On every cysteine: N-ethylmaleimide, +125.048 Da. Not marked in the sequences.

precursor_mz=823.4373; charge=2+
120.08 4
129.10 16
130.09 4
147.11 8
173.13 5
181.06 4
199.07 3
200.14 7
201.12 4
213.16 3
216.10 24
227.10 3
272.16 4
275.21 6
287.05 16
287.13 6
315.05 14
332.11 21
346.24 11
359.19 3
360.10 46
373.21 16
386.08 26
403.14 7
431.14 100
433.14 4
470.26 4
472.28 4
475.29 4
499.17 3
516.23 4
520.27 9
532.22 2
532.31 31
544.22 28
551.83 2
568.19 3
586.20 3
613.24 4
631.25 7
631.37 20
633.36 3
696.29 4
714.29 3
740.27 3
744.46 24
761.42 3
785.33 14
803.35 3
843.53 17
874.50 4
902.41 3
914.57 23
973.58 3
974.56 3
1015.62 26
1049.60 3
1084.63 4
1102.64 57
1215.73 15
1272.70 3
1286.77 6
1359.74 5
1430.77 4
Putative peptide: CMALSTAVLVGEAKK (confidence 0.99)
PTMs: only the fixed ones
Precursor mass error: +1.3 ppm
Explained intensity: 77%
Cleavages seen: 13 of 14
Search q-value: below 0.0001
Protein: Methylmalonate-semialdehyde/malonate-semialdehyde dehydrogenase [acylating], mitochondrial (Aldh6a1, Q02253)
Taxon: Rattus norvegicus
Peak annotations: 147.11 y1, 275.21 y2, 346.24 y3, 475.29 y4, 532.31 y5, 631.37 y6, 744.46 y7, 843.53 y8, 914.57 y9, 1015.62 y10, 1102.64 y11, 551.83 y11^2+, 1215.73 y12, 1286.77 y13, 360.10 b2, 431.14 b3, 544.22 b4, 631.25 b5, 803.35 b7, 902.41 b8, 129.10 y1-18, 130.09 y1-17, 1084.63 y11-18, 613.24 b5-18, 714.29 b6-18, 785.33 b7-18, 332.11 a2, 403.14 a3, 516.23 a4, 173.13 internal-LS-28, 200.14 internal-AK, 201.12 internal-LS, 213.16 internal-VL, 272.16 internal-ALS, 359.19 internal-STAV, 373.21 internal-ALST

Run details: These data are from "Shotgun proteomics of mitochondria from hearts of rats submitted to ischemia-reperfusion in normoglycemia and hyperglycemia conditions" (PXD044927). Derived from Rattus norvegicus. Proteins were cut into peptides with trypsin. The measurements were made on Q Exactive HF.